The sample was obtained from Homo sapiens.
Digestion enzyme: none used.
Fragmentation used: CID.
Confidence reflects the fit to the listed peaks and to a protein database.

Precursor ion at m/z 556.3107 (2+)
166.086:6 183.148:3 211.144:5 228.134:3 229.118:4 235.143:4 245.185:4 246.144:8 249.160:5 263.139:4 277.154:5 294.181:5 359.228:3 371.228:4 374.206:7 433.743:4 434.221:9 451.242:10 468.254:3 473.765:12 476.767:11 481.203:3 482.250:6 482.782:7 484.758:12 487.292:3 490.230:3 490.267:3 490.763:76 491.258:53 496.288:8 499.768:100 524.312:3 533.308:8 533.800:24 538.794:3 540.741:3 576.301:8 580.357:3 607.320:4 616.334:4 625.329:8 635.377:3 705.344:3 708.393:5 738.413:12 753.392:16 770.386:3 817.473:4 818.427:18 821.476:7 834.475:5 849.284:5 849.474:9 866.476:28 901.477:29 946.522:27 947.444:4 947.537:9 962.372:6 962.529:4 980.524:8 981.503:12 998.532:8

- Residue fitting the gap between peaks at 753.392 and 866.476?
  The peaks are 113.084 apart, matching leucine or isoleucine (L/I) with residue mass 113.084.

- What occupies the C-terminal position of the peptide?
  L/I (leucine or isoleucine).

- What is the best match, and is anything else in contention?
  LPYLEHLNL
Chance of being right: 99%

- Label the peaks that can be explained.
  246.144 = y2, 359.228 = y3, 496.288 = y4, 625.329 = y5, 738.413 = y6, 901.477 = y7, 451.242 = y7^2, 998.532 = y8, 499.768 = y8^2, 211.144 = b2, 374.206 = b3, 487.292 = b4, 616.334 = b5, 753.392 = b6, 866.476 = b7, 433.743 = b7^2, 980.524 = b8, 490.763 = b8^2, 228.134 = y2-H2O, 229.118 = y2-NH3, 607.320 = y5-H2O, 981.503 = y8-NH3, 491.258 = y8-NH3^2, 482.250 = b8-NH3^2, 183.148 = a2, 249.160 = int. YL-CO, 277.154 = int. YL
Probable co-eluting peptide: VYDVVELKF, 2+, precursor 556.31. Ions: 166.086 = y1, 263.139 = b2, 294.181 = y2, 576.301 = b5, 635.377 = y5, 705.344 = b6, 818.427 = b7, 849.474 = y7, 946.522 = b8